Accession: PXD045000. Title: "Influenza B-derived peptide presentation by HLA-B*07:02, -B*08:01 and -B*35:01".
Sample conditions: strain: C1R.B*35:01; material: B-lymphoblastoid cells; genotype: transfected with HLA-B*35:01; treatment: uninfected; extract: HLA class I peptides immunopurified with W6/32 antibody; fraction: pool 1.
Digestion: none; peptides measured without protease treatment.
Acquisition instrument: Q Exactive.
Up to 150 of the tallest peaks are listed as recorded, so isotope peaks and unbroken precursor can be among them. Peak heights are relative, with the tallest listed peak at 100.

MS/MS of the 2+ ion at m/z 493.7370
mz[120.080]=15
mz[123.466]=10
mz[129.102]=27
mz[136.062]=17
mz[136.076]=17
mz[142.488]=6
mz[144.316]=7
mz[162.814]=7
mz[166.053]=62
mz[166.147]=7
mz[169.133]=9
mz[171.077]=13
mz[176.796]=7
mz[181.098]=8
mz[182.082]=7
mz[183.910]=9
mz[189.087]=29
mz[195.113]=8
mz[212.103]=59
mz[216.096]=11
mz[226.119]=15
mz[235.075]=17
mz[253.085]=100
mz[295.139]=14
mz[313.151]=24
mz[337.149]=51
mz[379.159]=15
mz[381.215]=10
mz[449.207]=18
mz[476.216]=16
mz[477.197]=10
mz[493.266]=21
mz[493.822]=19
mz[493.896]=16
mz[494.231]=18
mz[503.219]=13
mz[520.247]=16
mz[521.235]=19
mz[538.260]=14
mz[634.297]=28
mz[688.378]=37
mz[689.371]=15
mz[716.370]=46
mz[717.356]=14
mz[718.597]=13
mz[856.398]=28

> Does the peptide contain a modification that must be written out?
Yes, the peptide has oxidation on M9.

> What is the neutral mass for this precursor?
M = (m/z − 1.00728) × 2 = 985.459 Da.

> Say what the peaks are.
| m/z | ion |
|---|---|
| 166.053 | y1 +M[+15.9949] |
| 253.085 | y2 +S |
| 449.207 | y4 +PV |
| 226.119 | b2 +QP |
| 538.260 | b5 +QPS |
| 189.087 | y2-CH4SO |
| 235.075 | y2-H2O |
| 337.149 | b3-NH3 |
| 520.247 | b5-H2O |
| 521.235 | b5-NH3 |
| 716.370 | b7-H2O |
| 717.356 | b7-NH3 |
| 295.139 | internal QPS-H2O |
| 313.151 | internal QPS |
| 381.215 | internal PSPV |

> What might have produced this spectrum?
QPQPSPVSM[+15.9949]
Estimated confidence: 0.99